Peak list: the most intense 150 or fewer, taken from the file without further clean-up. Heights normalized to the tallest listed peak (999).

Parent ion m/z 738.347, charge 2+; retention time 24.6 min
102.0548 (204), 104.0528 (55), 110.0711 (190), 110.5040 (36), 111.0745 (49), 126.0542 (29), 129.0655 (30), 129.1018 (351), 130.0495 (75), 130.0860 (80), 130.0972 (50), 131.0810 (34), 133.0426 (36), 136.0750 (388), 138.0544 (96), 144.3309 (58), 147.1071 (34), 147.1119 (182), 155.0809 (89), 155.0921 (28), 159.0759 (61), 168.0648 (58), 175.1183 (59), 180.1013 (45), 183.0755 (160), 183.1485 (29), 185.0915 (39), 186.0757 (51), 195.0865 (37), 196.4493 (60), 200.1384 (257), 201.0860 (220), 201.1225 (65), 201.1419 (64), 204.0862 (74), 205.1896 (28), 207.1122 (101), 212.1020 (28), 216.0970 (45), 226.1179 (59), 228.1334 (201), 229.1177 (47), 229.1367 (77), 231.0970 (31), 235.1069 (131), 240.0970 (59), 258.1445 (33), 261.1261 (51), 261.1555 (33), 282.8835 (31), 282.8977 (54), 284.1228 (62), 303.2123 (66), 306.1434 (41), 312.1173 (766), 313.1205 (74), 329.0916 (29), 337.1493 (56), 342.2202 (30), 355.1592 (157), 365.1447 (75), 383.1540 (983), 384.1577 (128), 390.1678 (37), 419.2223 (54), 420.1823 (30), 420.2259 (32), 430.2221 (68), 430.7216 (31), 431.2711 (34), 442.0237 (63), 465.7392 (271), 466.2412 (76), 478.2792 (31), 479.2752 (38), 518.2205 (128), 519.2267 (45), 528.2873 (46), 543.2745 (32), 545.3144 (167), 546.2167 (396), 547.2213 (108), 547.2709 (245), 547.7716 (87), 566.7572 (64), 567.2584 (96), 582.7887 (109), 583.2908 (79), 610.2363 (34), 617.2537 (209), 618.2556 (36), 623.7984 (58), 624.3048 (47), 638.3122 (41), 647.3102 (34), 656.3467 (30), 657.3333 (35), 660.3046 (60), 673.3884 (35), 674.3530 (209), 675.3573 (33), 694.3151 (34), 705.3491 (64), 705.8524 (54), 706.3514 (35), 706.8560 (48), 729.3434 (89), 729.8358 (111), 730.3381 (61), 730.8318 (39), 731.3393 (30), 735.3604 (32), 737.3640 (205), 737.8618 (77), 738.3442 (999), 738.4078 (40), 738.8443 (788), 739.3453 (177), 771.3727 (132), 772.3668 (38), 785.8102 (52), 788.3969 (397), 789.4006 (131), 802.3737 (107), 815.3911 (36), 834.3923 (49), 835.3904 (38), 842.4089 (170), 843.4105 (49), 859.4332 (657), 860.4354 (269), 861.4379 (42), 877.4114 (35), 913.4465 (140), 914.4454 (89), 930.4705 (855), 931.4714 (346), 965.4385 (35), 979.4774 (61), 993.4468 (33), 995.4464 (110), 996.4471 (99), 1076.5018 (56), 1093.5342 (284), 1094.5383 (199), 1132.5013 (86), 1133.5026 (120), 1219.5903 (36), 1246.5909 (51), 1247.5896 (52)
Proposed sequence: (pyro)-QAEAYAANENQRK
Confidence: firm, 99%
Mods: cyclisation to pyroglutamate on the N-terminus
Elemental formula: C61H94N20O23
Share of listed intensity explained: 72%
Bonds covered: 11 of 12
Source protein: Dipeptidyl peptidase 3 (DPP3, A0A671VN76)
Measured neutral mass: 1474.679 Da
Labelled peaks: immonium E = 102.0548 | y1-H2O = 129.1018 | y1-NH3 = 130.0860 | immonium Y = 136.0750 | y1 = 147.1119 | a2 = 155.0809 | b2 = 183.0755 | internal AE = 201.0860 | internal AY-CO = 207.1122 | internal AY = 235.1069 | a3 = 284.1228 | y2 = 303.2123 | internal AYA = 306.1434 | b3 = 312.1173 | b3+i = 313.1205 | a4 = 355.1592 | b4-H2O = 365.1447 | b4 = 383.1540 | b4+i = 384.1577 | internal YAAN = 420.1823 | y7^2 = 430.2221 | y7^2+i = 430.7216 | y3 = 431.2711 | y8^2 = 465.7392 | y8^2+i = 466.2412 | a5 = 518.2205 | a5+i = 519.2267 | y4-NH3 = 528.2873 | y4 = 545.3144 | b5 = 546.2167 | b5+i = 547.2213 | y9^2 = 547.2709 | y9^2+i = 547.7716 | y10^2 = 582.7887 | y10^2+i = 583.2908 | b6 = 617.2537 | b6+i = 618.2556 | y11^2 = 647.3102 | y5-H2O = 656.3467 | y5-NH3 = 657.3333 | y5 = 674.3530 | y5+i = 675.3573 | prec-H2O^2 = 729.3434 | prec-NH3^2 = 729.8358 | prec-NH3^2+i = 730.3381 | prec^2 = 738.3442 | prec^2+i = 738.8443 | prec^2+2i = 739.3453 | y6-NH3 = 771.3727 | y6 = 788.3969 | y6+i = 789.4006 | y7-NH3 = 842.4089 | y7-NH3+i = 843.4105 | y7 = 859.4332 | y7+i = 860.4354 | y7+2i = 861.4379 | y8-NH3 = 913.4465 | y8-NH3+i = 914.4454 | y8 = 930.4705 | y8+i = 931.4714 | y9-NH3 = 1076.5018 | y9 = 1093.5342 | y9+i = 1094.5383

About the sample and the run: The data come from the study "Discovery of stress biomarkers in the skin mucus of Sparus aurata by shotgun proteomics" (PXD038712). The sample was taken from Sparus aurata. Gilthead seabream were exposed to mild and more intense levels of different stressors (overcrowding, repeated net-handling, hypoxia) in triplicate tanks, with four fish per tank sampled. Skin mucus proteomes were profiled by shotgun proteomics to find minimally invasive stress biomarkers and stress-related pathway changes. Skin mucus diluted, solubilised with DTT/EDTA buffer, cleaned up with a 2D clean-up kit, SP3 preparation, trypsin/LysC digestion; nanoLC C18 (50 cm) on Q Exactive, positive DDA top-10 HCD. Sample conditions: material: skin mucus; treatment: hypoxia. The protease used was trypsin. Recorded on Q Exactive.